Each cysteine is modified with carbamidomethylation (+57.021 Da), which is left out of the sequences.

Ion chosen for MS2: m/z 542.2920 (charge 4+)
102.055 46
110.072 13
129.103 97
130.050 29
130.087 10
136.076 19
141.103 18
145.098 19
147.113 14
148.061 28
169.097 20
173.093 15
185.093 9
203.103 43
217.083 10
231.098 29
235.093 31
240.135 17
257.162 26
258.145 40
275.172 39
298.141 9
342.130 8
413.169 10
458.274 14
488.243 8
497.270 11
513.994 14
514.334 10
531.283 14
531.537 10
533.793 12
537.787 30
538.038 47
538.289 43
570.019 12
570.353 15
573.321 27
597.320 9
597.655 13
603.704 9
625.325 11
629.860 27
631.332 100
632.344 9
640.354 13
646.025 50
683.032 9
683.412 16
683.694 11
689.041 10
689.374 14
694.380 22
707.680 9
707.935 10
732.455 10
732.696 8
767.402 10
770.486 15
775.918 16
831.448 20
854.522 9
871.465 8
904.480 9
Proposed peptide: TEKEKYEITEQRKIDQK
Match probability: 99%
Alternatives: none
Elemental formula: C93H156N26O33; Calculated mass: 2165.1328 Da; Precursor mass error: +2.8 ppm; Matched intensity: 62%; Bonds covered: 11 of 16; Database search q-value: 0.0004; From protein: Large ribosomal subunit protein eL6 (RPL6, Q02878); Neutral mass: 2165.139 Da
Matched peaks: 147.113 = y1 | 275.172 = y2 | 458.274 = y7(2+) | 573.321 = y9(2+) | 629.860 = y10(2+) | 694.380 = y11(2+) | 775.918 = y12(2+) | 904.480 = y14(2+) | 646.025 = y15(3+) | 689.041 = y16(3+) | 231.098 = b2 | 488.243 = b4 | 631.332 = b15(3+) | 129.103 = y1-H2O | 130.087 = y1-NH3 | 257.162 = y2-H2O | 258.145 = y2-NH3 | 767.402 = y12-NH3(2+) | 831.448 = y13-NH3(2+) | 203.103 = a2 | 537.787 = parent-H2O(4+) | 538.038 = parent-NH3(4+) | 102.055 = E immonium | 136.076 = Y immonium | 538.289 = parent-NH3(4+) isotope | 689.374 = y16(3+) isotope

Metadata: The sample analysed here came from Homo sapiens. Human ileum-derived organoids with doxycycline-inducible NEUROG3 were differentiated into enteroendocrine cells to study prohormone processing. CRISPR-Cas9 knockouts of hormone-processing proteases (PCSK1, PCSK2, PCSK1/PCSK2, CPE, CPB1 and others) were compared with parental and wild-type sibling clones by peptidomics of intracellular lysates and stimulated secretomes, in technical triplicates. The sample: genotype: wild type. No protease digestion was performed before the peptides were measured. Tandem mass spectra were obtained on Orbitrap Exploris 480.